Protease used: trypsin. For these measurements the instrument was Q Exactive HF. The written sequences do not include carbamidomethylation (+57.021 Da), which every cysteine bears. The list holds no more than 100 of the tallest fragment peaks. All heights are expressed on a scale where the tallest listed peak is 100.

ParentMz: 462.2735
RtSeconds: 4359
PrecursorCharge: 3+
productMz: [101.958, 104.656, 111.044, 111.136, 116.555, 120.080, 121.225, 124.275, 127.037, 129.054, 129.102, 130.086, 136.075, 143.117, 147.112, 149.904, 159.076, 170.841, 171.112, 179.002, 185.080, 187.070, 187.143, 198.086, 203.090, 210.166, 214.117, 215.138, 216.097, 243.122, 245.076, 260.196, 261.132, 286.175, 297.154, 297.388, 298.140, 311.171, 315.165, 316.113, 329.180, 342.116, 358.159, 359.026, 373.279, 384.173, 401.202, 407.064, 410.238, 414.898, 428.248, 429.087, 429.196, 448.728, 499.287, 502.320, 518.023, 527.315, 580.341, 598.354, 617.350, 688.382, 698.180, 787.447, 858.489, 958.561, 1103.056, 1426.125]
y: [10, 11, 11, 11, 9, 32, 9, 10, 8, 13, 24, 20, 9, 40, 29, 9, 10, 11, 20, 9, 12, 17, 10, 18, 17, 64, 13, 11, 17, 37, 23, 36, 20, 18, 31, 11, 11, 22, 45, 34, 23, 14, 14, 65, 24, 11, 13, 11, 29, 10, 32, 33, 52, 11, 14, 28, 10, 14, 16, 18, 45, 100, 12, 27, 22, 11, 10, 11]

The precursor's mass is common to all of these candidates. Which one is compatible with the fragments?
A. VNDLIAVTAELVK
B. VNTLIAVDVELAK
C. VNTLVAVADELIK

Selected: C, VNTLVAVADELIK. Per candidate, the matched b and y ions number 2 for A, 4 for B and 14 for C.

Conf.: 99%
Ions assigned: y1 (147.11); y2 (260.20); y3 (373.28); y3^2 (187.14); y4 (502.32); y5 (617.35); y6 (688.38); y7 (787.45); y8 (858.49); b2 (214.12); b3 (315.17); b4 (428.25); b5 (527.32); b6 (598.35); y1-H2O (129.10); y1-NH3 (130.09); b3-H2O (297.15); b3-NH3 (298.14); b4-H2O (410.24); b6-H2O (580.34); internal NTL-H2O (311.17); internal ADE (316.11); internal NTL (329.18); internal DEL (358.16); internal ADEL (429.20)